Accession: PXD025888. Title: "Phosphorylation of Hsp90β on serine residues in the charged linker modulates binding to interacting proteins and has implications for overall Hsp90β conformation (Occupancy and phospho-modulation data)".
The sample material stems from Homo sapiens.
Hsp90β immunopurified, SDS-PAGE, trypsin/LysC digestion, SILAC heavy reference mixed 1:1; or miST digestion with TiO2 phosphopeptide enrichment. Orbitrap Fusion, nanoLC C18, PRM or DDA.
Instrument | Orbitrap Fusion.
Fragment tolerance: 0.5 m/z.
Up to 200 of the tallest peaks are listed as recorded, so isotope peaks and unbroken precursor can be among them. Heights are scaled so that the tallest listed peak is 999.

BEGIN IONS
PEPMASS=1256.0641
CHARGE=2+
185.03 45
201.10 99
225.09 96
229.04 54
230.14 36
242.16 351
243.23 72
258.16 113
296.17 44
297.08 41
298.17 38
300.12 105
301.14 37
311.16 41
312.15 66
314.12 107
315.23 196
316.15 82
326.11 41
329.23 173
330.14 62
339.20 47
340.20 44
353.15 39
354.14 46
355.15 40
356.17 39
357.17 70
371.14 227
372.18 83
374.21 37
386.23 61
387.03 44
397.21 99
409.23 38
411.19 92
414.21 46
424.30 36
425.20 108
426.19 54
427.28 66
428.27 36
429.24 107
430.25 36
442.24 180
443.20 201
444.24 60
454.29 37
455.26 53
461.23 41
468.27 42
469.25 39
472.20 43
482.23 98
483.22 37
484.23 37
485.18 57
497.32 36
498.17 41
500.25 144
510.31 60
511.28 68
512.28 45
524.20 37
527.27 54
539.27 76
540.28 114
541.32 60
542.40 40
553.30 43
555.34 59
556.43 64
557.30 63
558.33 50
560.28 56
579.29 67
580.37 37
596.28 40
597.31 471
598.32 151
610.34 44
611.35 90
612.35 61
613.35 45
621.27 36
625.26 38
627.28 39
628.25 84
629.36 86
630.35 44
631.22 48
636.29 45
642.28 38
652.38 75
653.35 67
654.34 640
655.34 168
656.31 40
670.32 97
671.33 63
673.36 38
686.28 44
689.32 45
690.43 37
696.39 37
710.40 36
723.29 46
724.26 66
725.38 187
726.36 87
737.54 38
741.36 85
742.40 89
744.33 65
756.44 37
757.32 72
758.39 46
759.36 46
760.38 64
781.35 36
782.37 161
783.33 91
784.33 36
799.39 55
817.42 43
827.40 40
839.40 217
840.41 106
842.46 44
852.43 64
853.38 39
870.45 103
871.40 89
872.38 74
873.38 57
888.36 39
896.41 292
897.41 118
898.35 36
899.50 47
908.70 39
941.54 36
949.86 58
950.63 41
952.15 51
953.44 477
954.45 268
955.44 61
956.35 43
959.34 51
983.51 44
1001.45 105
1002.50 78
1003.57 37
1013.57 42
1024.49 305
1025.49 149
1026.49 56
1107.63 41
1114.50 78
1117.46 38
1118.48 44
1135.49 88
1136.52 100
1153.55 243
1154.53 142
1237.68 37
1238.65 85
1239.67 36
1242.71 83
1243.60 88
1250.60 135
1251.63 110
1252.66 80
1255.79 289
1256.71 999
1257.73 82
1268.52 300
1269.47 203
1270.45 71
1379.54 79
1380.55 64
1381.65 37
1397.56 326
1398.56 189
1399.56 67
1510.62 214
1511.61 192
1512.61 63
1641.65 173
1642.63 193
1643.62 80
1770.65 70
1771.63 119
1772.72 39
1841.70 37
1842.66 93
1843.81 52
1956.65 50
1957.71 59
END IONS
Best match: LQEALDAEMLEDEAGGGGAGPGGAC[Carbamidomethyl]K[Label:13C(6)15N(2)] - 90%; else LQEADLAEMLEDEAGGGGAGPGGAC[Carbamidomethyl]K[Label:13C(6)15N(2)] - 10%
The peaks leave doubt about the order of one residue pair.
Elemental formula: C95[13C]6H163N27[15N]2O41S2
Calculated mass: 2510.1145 Da
Precursor error: -0.3 ppm
Bond coverage: 23 of 25
Taxon: Homo sapiens
Measured neutral mass: 2510.114 Da
Order taken from the database: L1-Q2, C25-K26
Identified fragments for the first candidate: 315.23: y_2 | 386.23: y_3 | 443.20: y_4 | 500.25: y_5 | 597.31: y_6 | 654.34: y_7 | 725.38: y_8 | 782.37: y_9 | 839.40: y_10 | 896.41: y_11 | 953.44: y_12 | 1024.49: y_13 | 1153.55: y_14 | 1268.52: y_15 | 1397.56: y_16 | 1510.62: y_17 | 1641.65: y_18 | 1770.65: y_19 | 1841.70: y_20 | 242.16: b_2 | 371.14: b_3 | 442.24: b_4 | 555.34: b_5 | 670.32: b_6 | 741.36: b_7 | 870.45: b_8 | 1001.45: b_9 | 1114.50: b_10 | 1243.60: b_11 | 482.23: y_5-18 | 579.29: y_6-18 | 636.29: y_7-18 | 1136.52: y_14-17 | 1379.54: y_16-18 | 225.09: b_2-17 | 353.15: b_3-18 | 354.14: b_3-17 | 424.30: b_4-18 | 652.38: b_6-18 | 723.29: b_7-18 | 724.26: b_7-17 | 852.43: b_8-18 | 983.51: b_9-18 | 414.21: a_4 | 527.27: a_5 | 642.28: a_6 | 842.46: a_8 | 425.20: b_4-17 or y_4-18 | 1135.49: y_14-18 or y_24^2+ | 372.18: b_3 iso1 | 444.24: y_4 iso1 | 598.32: y_6 iso1 | 655.34: y_7 iso1 | 726.36: y_8 iso1 | 783.33: y_9 iso1 | 840.41: y_10 iso1 | 897.41: y_11 iso1 | 954.45: y_12 iso1 | 1002.50: b_9 iso1 | 1025.49: y_13 iso1 | 1154.53: y_14 iso1 | 1269.47: y_15 iso1 | 1398.56: y_16 iso1 | 1511.61: y_17 iso1 | 1642.63: y_18 iso1